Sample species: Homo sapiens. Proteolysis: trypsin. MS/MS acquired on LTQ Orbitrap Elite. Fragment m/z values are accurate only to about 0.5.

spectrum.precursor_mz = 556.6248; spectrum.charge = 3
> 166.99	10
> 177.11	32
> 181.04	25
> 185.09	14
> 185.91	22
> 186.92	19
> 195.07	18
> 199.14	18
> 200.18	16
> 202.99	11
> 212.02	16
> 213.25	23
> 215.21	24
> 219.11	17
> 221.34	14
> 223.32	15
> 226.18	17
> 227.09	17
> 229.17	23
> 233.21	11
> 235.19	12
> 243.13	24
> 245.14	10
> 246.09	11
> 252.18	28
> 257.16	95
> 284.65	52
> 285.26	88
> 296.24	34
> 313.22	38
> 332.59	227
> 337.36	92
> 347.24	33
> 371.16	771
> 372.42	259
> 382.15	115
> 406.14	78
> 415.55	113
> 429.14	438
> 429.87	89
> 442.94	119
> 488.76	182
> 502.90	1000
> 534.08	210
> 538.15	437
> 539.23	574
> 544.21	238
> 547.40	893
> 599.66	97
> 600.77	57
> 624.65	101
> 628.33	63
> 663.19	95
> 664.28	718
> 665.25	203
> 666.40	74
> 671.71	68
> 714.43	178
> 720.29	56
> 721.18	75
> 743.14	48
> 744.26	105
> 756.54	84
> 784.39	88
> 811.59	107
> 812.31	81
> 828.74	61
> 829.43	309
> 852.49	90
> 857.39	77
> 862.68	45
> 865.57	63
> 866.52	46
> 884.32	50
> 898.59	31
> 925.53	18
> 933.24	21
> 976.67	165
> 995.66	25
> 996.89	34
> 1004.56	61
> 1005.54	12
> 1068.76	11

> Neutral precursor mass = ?
The neutral mass is 1666.853 Da, from (m/z − 1.00728) × 3.

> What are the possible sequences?
HLDHVAALFPGDVDR(+6.02)
Assignment confidence: 98%

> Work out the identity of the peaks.
181.04 -> y1+ | 296.24 -> y2+ | 664.28 -> y6+ | 332.59 -> y6++ | 406.14 -> y7++ | 534.08 -> y10++ | 252.18 -> b4++ | 337.36 -> b6++ | 857.39 -> b8+ | 429.14 -> b8++ | 1004.56 -> b9+ | 502.90 -> b9++ | 744.26 -> b7+ or b14++ | 665.25 -> y6+ isotope | 1005.54 -> b9+ isotope

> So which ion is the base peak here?
m/z 502.90 is labelled b9++, which refers to the first 9 residues (HLDHVAALF), charge 2+.

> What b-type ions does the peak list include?
b4, b6, b8 and b9.

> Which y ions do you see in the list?
y1, y2, y6, y7 and y10.

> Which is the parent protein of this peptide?
Glycogen phosphorylase, brain form (PYGB, P11216), residues 411 to 425.